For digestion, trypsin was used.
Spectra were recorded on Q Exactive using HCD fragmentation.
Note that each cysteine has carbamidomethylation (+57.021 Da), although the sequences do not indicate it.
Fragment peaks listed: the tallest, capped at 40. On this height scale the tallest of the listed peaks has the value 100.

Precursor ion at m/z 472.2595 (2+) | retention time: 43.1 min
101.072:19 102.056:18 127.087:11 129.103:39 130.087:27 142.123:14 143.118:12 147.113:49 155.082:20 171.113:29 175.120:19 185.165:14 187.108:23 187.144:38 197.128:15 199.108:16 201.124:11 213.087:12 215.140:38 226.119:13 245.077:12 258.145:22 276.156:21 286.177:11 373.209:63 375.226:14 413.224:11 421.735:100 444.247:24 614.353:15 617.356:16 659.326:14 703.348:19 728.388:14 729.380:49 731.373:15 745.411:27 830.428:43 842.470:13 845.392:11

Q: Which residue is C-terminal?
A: K = lysine.

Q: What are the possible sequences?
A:
1) TPQEIVEK, 98%

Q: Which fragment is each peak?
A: 147.113 y1+ | 276.156 y2+ | 375.226 y3+ | 617.356 y5+ | 745.411 y6+ | 373.209 y6++ | 842.470 y7+ | 421.735 y7++ | 199.108 b2+ | 129.103 y1-H2O+ | 130.087 y1-NH3+ | 258.145 y2-H2O+ | 728.388 y6-NH3+ | 413.224 y7-NH3++ | 171.113 a2+ | 226.119 PQ internal | 101.072 imm(Q) | 102.056 imm(E)

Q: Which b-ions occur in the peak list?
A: b2.

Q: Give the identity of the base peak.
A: The identity of the m/z 421.735 peak is y7++: the last 7 residues (PQEIVEK), charge 2+.

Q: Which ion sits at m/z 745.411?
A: m/z 745.411: y6+, the last 6 residues (QEIVEK), charge 1+.

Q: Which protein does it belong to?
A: Remodeling and spacing factor 1 (RSF1, A0A8V0XDX9, Gallus gallus), residues 369 to 376 (not unique: other genes encoding it, 2).